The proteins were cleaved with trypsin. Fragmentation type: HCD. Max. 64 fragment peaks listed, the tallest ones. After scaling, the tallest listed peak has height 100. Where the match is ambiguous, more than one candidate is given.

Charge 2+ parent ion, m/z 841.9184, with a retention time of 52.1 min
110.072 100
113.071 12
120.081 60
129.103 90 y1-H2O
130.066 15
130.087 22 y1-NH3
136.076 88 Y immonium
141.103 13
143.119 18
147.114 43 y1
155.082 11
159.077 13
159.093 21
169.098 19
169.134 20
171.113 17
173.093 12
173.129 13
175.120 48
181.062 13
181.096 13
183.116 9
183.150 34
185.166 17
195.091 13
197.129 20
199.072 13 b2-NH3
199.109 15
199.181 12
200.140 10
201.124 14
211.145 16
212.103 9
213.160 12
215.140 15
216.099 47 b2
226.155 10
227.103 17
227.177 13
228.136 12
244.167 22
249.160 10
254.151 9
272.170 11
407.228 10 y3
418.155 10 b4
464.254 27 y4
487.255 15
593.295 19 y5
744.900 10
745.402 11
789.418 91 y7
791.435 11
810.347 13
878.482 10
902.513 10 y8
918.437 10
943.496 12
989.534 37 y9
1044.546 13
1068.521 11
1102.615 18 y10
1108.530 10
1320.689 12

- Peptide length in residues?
  A total of 15 residues.

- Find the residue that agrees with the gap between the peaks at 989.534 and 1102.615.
  Gap: 113.081 | Match: leucine or isoleucine (L/I) | Residue mass: 113.084

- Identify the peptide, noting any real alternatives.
  SQSDYISIPVEGPYK [secure, 98%]